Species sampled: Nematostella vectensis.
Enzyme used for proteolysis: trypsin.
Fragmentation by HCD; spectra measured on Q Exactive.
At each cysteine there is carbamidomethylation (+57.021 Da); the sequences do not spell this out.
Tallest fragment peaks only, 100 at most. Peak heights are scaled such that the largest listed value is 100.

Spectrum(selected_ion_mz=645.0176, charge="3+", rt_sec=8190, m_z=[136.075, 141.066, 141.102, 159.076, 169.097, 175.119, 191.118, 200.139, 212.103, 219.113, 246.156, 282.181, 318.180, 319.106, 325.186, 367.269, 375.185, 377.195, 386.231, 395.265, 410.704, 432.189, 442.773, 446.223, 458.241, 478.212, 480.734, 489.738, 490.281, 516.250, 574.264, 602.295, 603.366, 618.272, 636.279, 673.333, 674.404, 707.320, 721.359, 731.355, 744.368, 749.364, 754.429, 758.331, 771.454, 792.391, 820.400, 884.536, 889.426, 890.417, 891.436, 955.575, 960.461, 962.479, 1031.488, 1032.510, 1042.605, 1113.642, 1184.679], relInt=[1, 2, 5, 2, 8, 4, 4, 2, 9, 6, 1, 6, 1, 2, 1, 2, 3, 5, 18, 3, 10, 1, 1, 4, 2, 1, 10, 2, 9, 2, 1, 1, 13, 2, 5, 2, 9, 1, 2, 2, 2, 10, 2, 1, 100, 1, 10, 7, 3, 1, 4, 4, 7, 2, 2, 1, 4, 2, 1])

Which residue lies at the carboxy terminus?
Arginine, symbol R.

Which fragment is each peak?
175.119 (y1) | 246.156 (y2) | 377.195 (y3) | 490.281 (y4) | 603.366 (y5) | 674.404 (y6) | 771.454 (y7) | 386.231 (y7^2) | 884.536 (y8) | 442.773 (y8^2) | 955.575 (y9) | 1042.605 (y10) | 1113.642 (y11) | 1184.679 (y12) | 219.113 (b2) | 318.180 (b3) | 478.212 (b4) | 636.279 (b6) | 749.364 (b7) | 820.400 (b8) | 891.436 (b9) | 754.429 (y7-NH3) | 618.272 (b6-H2O) | 731.355 (b7-H2O) | 960.461 (b10-H2O) | 1031.488 (b11-H2O) | 191.118 (a2) | 141.066 (int SA-H2O) | 141.102 (int PA-CO) | 159.076 (int SA) | 169.097 (int PA) | 282.181 (int ALP) | 319.106 (int CSA) | 395.265 (int LPAL) | 432.189 (int CSAL)

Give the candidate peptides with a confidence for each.
1. FAVCSALAASALPALIMAR	confident

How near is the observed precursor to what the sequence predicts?
The computed m/z is 645.0181; the error is therefore -0.8 ppm.